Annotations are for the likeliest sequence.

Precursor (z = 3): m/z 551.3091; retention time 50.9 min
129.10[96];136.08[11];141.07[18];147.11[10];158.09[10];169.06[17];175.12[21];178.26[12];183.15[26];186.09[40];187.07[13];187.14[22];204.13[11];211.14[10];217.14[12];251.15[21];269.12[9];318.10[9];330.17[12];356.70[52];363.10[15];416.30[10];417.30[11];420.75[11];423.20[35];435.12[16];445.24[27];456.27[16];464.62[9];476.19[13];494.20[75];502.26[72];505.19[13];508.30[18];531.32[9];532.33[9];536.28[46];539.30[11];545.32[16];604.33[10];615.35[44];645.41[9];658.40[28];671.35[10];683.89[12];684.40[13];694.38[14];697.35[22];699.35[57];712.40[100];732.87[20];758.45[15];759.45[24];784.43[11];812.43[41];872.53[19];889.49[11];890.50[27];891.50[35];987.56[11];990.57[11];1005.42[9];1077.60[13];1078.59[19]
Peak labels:
147.11 → y1 +K
204.13 → y2 +G
445.24 → y5 +PGS
502.26 → y6 +G
615.35 → y7 +L
712.40 → y8 +P
356.70 → y8(2+)
420.75 → y9(2+) +K
683.89 → y13(2+)
456.27 → y13(3+)
423.20 → b4
536.28 → b5 +L
699.35 → b6 +Y
812.43 → b7 +L
129.10 → y1-18
694.38 → y8-18
671.35 → a6
784.43 → a7
136.08 → immonium Y
684.40 → y13(2+) iso1
Putative peptide: N[+0.9840]GIHLYLKPLGPGSGK
Match confidence: 0.98
Close rivals: none close
Precursor error: -2.3 ppm
Protein: Cytochrome P450 4B1 (Cyp4b1, Q64462)
Residues: 496-511
Protein's organism: Mus musculus
Measured neutral mass: 1650.905 Da
Stretches of unproven order: N1-I3, P12-S14

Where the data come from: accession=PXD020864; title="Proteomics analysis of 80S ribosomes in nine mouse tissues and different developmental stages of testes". Taxon: Mus musculus. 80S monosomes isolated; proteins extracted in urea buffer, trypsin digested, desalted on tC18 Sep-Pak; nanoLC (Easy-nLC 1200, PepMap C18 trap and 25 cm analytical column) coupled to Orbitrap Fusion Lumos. The sample: material: kidney; time: adult; extract: 80S ribosome (monosome) proteins. The digestion used trypsin. Fragment spectra were generated by HCD and measured on Orbitrap Fusion Lumos.